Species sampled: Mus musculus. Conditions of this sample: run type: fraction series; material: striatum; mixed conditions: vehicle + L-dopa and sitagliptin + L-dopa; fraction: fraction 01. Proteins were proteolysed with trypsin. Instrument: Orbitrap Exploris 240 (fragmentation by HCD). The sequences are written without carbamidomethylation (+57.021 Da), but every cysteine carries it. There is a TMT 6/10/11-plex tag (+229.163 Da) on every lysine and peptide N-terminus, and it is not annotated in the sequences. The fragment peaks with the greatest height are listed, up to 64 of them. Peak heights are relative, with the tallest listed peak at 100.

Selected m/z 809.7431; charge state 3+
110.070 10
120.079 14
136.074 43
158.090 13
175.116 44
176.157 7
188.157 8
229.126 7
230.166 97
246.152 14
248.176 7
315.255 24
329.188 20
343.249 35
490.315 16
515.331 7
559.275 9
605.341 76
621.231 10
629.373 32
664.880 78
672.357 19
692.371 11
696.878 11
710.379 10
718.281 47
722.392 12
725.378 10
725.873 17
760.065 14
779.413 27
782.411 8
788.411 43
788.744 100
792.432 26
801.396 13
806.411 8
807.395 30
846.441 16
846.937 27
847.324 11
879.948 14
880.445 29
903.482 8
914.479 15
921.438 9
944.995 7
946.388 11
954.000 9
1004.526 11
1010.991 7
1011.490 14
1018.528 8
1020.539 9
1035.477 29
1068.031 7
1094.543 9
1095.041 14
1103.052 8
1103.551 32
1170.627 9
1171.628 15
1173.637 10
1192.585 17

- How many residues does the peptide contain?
  A total of 17 residues.

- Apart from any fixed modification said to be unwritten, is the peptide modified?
  Yes, it has oxidation on M15.

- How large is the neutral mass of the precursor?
  2426.207 Da, i.e. (m/z − 1.00728) × 3.

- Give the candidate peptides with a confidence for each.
  LFDSNNDGKLELTEM[Oxidation]AR
ID confidence: 99%
Other contenders: -

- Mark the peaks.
  y1+ (175.116) | y2+ (246.152) | y10++ (696.878) | b1+ (343.249) | b2+ (490.315) | b3+ (605.341) | b4+ (692.371) | b5+ (806.411) | b7+ (1035.477) | b9++ (725.378) | b11++ (846.441) | y1-NH3+ (158.090) | y2-NH3+ (229.126) | y3-CH4SO+ (329.188) | y5-CH4SO+ (559.275) | y6-CH4SO+ (672.357) | y7-CH4SO+ (801.396) | y8-CH4SO+ (914.479) | y10-CH4SO++ (664.880) | b13-NH3++ (944.995) | a1+ (315.255) | parent-CH4SO+++ (788.411) | Imm-F (120.079) | tag ion (230.166) | b9++ isotope (725.873) | parent-CH4SO+++ isotope (788.744) | b11++ isotope (846.937)

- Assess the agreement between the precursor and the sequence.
  m/z (calc) = 809.7578; error = -18.2 ppm.